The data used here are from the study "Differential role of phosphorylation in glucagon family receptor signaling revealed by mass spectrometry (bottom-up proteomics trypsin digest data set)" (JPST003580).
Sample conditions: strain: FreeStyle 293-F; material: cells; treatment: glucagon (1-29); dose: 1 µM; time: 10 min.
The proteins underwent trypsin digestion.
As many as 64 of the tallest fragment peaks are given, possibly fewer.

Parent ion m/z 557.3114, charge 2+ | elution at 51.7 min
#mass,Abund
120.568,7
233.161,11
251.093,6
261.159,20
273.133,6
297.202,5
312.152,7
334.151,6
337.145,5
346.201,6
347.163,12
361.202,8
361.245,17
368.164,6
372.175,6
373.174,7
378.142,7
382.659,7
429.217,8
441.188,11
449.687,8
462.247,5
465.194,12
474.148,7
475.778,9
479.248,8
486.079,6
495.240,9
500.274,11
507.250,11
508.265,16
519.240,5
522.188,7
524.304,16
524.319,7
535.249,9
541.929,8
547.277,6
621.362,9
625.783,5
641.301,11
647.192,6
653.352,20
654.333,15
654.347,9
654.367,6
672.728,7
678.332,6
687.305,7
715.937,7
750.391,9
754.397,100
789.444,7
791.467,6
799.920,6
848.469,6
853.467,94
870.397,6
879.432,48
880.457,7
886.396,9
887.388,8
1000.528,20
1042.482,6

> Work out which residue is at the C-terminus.
It is lysine (K).

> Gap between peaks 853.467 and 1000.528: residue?
The two peaks differ by 147.061; this matches phenylalanine (F), residue mass 147.068.

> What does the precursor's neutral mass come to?
First m/z − 1.00728, then × 2: 1112.608 Da.

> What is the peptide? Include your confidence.
LFVTEYLTK
Assignment confidence: confident

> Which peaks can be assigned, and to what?
y3: 361.25
y4: 524.30
y5: 653.35
y6: 754.40
y7: 853.47
y8: 1000.53
b2: 261.16
a2: 233.16

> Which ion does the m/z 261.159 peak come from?
The ion observed at m/z 261.159 is b2. It represents the first 2 residues (LF), charge 1+.

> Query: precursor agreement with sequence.
Calculation gives m/z 557.3132, hence an error of -3.2 ppm.

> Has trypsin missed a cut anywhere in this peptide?
It has none.

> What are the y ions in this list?
y3, y4, y5, y6, y7 and y8.